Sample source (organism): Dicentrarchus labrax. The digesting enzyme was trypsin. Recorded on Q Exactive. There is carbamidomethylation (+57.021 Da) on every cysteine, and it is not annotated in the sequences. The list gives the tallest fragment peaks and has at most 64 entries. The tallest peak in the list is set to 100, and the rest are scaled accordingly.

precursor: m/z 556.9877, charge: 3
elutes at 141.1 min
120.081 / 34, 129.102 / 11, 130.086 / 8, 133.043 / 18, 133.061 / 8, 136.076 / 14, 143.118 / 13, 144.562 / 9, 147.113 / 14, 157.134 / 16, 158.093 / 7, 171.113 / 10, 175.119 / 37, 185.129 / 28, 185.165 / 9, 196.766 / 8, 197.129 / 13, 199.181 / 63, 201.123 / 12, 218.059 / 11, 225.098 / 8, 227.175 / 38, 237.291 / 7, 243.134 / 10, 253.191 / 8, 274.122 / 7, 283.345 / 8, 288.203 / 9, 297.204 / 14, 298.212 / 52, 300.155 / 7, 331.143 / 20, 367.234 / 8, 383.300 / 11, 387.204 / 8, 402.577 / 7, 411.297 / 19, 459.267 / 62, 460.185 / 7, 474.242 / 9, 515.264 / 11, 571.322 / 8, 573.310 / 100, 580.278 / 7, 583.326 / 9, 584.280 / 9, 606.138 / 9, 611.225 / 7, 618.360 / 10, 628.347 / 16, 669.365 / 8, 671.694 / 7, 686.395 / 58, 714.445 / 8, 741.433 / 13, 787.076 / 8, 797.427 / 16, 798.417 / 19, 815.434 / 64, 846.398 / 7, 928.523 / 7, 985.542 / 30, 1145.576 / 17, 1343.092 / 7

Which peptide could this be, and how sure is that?
LLALLCGLELNGNLR [high]

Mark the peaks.
imm. C(cam)	133.043
int. GL-CO	143.118
int. LA-CO	157.134
y1-NH3	158.093
int. GL	171.113
y1	175.119
int. LA	185.129
a2	199.181
int. CG	218.059
b2	227.175
int. LE	243.134
int. LC	274.122
y2	288.203
b3	298.212
int. GLE	300.155
int. LCG	331.143
a4	383.300
int. LLC	387.204
b4	411.297
y4	459.267
int. CGLE	460.185
y5	573.310
y6-NH3	669.365
y6	686.395
b7	741.433
y7-H2O	797.427
y7-NH3	798.417
y7	815.434
y8	928.523
y9	985.542
y10	1145.576

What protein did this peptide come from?
Fatty acid synthase (A0A8C4H7B7), residues 1210 to 1224 (shared; other genes: 6).

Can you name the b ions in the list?
b2, b3, b4 and b7.

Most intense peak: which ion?
The ion y5 gives the peak at m/z 573.310; it corresponds to the last 5 residues (NGNLR), charge 1+.